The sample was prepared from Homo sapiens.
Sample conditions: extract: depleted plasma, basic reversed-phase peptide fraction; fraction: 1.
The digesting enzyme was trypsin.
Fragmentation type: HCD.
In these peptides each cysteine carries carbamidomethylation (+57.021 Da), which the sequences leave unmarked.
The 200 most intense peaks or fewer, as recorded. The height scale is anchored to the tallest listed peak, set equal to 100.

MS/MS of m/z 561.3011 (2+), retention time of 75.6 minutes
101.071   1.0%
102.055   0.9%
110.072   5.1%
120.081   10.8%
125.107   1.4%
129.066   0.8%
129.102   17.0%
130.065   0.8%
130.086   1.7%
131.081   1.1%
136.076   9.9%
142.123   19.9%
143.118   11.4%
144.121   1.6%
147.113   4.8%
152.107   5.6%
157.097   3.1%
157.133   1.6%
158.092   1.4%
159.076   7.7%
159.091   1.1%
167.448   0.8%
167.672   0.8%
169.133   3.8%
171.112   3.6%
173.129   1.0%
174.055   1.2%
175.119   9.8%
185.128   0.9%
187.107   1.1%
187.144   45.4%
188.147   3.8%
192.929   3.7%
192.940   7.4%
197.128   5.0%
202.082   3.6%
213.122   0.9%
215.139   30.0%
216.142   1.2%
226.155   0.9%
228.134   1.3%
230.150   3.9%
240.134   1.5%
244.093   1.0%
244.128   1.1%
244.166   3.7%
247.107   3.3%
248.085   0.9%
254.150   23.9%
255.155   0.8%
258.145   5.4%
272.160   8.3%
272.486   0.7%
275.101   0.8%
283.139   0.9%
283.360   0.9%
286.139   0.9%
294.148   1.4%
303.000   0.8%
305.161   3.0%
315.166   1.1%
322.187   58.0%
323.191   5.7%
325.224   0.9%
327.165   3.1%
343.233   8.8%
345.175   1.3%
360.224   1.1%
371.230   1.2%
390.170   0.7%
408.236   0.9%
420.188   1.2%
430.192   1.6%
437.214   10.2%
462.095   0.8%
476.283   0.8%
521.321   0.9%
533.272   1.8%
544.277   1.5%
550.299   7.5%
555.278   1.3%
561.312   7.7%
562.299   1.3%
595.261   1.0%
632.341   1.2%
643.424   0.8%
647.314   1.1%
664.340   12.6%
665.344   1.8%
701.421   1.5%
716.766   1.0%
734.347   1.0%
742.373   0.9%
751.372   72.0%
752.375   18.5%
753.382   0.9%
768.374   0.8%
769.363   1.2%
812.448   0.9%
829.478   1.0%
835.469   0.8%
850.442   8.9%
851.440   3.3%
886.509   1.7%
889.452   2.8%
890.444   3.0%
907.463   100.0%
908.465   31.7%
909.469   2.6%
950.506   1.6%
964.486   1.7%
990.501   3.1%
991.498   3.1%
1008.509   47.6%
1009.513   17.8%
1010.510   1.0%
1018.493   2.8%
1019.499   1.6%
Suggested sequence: ITGVSNIDFR
How sure: 0.99
Other contenders: none close
PTMs: none
Elemental formula: C49H80N14O16
Monoisotopic mass: 1120.5877 Da
Error: -0.0 ppm
Intensity explained: 81%
Bond coverage: 9 of 9
Protein match: Hemicentin-2 (HMCN2, Q8NDA2)
Position in protein: 308-317
Observed mass: 1120.588 Da
Order not fixed by the main ion series: none
Annotation: 120.081: imm F; 129.102: internal-GV-CO; 131.081: internal-TG-CO; 157.097: internal-GV; 158.092: y1-NH3; 159.076: internal-TG; 175.119: y1; 187.107: internal-VS; 187.144: a2; 188.147: a2 isotope; 197.128: b2-H2O; 202.082: internal-SN; 215.139: b2; 216.142: b2 isotope; 228.134: internal-NI; 240.134: internal-TGV-H2O; 244.128: internal-GVS; 244.166: a3; 254.150: b3-H2O; 255.155: b3-H2O isotope; 258.145: internal-TGV; 272.160: b3; 305.161: y2-NH3; 315.166: internal-SNI; 322.187: y2; 323.191: y2 isotope; 343.233: a4; 345.175: internal-TGVS; 371.230: b4; 420.188: y3-NH3; 430.192: internal-SNID; 437.214: y3; 533.272: y4-NH3; 550.299: y4; 555.278: b6-NH3; 647.314: y5-NH3; 664.340: y5; 665.344: y5 isotope; 734.347: y6-NH3; 751.372: y6; 752.375: y6 isotope; 753.382: y6 2nd isotope; 850.442: y7; 851.440: y7 isotope; 889.452: y8-H2O; 890.444: y8-NH3; 907.463: y8; 908.465: y8 isotope; 909.469: y8 2nd isotope; 990.501: y9-H2O; 991.498: y9-H2O isotope; 1008.509: y9; 1009.513: y9 isotope; 1010.510: y9 2nd isotope